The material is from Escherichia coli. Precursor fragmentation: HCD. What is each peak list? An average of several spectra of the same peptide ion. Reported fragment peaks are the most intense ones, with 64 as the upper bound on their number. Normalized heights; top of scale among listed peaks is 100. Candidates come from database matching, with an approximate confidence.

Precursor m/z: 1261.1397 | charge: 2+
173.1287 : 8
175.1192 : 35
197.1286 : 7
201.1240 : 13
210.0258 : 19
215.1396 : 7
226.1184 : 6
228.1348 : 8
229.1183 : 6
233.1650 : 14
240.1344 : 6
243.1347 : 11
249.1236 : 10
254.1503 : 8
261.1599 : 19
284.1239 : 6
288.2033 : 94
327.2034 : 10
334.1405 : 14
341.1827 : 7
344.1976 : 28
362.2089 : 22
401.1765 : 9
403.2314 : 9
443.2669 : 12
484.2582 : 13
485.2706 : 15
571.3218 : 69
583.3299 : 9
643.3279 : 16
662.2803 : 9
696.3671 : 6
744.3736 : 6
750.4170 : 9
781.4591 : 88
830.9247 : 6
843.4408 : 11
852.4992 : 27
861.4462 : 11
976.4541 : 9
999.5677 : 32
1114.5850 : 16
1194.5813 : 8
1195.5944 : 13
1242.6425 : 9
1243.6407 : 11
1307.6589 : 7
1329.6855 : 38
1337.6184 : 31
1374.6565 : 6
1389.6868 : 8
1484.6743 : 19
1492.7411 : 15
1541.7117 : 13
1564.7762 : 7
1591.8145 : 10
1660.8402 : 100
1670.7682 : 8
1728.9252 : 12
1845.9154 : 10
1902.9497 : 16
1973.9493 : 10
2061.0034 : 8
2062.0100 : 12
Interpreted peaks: y15 = 1660.8402, y2 = 288.2033, y7 = 781.4591, y5 = 571.3218, y12 = 1329.6855, y1 = 175.1192, y9 = 999.5677, b3-18 = 344.1976, y8 = 852.4992, b3 = 362.2089, b2 = 261.1599, y10 = 1114.5850, y18 = 1902.9497, y13 = 1492.7411, int DFA = 334.1405, a2 = 233.1650, y23-18^2 = 1195.5944, int TV = 201.1240, y20 M+1 = 2062.0100, b4-18 = 443.2669, y11 M+1 = 1243.6407, b9-18 = 843.4408, b9 = 861.4462, y17 = 1845.9154, y19 = 1973.9493, int FT = 249.1236, y11 = 1242.6425, y3 = 403.2314, int PAYSQD = 662.2803, int TV-28 = 173.1287, b14-18 = 1389.6868, y20 = 2061.0034, y15^2 = 830.9247, int PAD = 284.1239, int QP = 226.1184, int DI = 229.1183
Top hit: LFTVSAGGQPAYSQDFAPLPADIR
Estimated confidence: very strong, 99%
Modified residues: none; Molecular formula: C115H173N29O35; Monoisotopic mass: 2520.2649 Da; Matched intensity: 73%; From protein: Succinylornithine transaminase (astC, P77581); Organism: Escherichia coli